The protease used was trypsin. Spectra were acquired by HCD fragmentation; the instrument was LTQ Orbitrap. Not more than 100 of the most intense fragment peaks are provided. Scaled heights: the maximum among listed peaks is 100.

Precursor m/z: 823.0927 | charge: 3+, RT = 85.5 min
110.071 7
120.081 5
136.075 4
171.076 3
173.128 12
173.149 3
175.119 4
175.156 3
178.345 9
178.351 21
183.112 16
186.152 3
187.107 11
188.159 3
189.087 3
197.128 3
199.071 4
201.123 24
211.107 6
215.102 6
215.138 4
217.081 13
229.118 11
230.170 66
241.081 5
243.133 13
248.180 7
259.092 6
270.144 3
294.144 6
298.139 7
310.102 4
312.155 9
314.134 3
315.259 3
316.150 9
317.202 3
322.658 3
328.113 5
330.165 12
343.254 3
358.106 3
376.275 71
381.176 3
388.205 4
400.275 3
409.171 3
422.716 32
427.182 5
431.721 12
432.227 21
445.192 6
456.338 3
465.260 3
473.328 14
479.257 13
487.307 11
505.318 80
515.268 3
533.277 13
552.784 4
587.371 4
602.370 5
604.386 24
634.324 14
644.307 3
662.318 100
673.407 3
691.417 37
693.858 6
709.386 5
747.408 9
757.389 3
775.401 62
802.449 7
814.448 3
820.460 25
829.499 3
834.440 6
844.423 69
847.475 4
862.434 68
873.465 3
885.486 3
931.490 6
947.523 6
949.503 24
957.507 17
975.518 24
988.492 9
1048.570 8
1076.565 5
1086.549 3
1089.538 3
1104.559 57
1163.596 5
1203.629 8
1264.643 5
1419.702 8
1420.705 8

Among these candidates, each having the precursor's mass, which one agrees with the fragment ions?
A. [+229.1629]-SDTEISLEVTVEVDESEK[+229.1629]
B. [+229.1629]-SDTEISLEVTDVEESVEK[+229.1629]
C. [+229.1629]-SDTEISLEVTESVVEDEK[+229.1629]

(B)
A count of matched b and y ions gives 13 for A, 19 for B and 14 for C.

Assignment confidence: confident, 99%
Peak assignments: y(1)+ 376.275, y(2)+ 505.318, y(3)+ 604.386, y(4)+ 691.417, y(5)+ 820.460, y(6)+ 949.503, y(7)+ 1048.570, y(8)+ 1163.596, y(9)+ 1264.643, b(1)+ 317.202, b(2)+ 432.227, b(3)+ 533.277, b(4)+ 662.318, b(5)+ 775.401, b(6)+ 862.434, b(7)+ 975.518, b(8)+ 1104.559, b(9)+ 1203.629, b(11)+ 1419.702, y(2)-H2O+ 487.307, y(4)-H2O+ 673.407, y(5)-H2O+ 802.449, y(6)-H2O+ 931.490, b(3)-H2O+ 515.268, b(4)-H2O+ 644.307, b(5)-H2O+ 757.389, b(6)-H2O+ 844.423, b(7)-H2O+ 957.507, b(8)-H2O+ 1086.549, a(4)+ 634.324, a(5)+ 747.408, a(6)+ 834.440, a(7)+ 947.523, a(8)+ 1076.565, internal IS-CO 173.128, internal IS-H2O 183.112, internal SV 187.107, internal DT-CO 189.087, internal DT-H2O 199.071, internal IS 201.123, internal EV-H2O 211.107, internal DV 215.102, internal EI-CO 215.138, internal DT 217.081, internal EV 229.118, internal EE-H2O 241.081, internal EI 243.133, internal EE 259.092, internal VTD-H2O 298.139, internal EIS-H2O 312.155, internal VTD 316.150, internal EIS 330.165, internal EVTD 445.192, tag ion 230.170, b(11)+ 13C 1420.705